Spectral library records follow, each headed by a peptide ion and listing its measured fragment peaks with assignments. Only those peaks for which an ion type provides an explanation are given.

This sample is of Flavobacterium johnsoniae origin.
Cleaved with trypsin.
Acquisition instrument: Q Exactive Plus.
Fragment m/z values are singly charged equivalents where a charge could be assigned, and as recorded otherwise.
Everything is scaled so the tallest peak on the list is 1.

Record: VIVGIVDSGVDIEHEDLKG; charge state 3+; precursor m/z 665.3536
<pre>
143.12,0.126 internal GI-CO
157.10,0.030 internal VG
171.11,0.078 internal GI
185.16,1.000 a2
187.11,0.022 y2-NH3
204.13,0.022 y2
213.16,0.618 b2
215.10,0.031 internal VD
242.19,0.045 internal LK
244.13,0.023 internal SGV
270.18,0.335 internal IVG
312.23,0.030 b3
328.19,0.022 internal IVD
341.25,0.072 a4
359.16,0.060 internal VDSG
369.25,0.124 b4
383.26,0.023 internal IVGI
385.21,0.041 internal GIVD
698.34,0.238 y6
809.38,0.026 y7-H2O
827.39,0.140 y7
940.47,0.148 y8
1055.50,0.345 y9
1211.59,0.332 y11
1280.60,0.021 y12-H2O
1298.62,0.564 y12
1396.63,0.033 y13-NH3
1413.65,0.797 y13
1494.71,0.066 y14-H2O
1512.71,0.667 y14
1625.81,0.044 y15
1682.82,0.278 y16
1781.89,0.270 y17
</pre>
Estimated probability: 0.99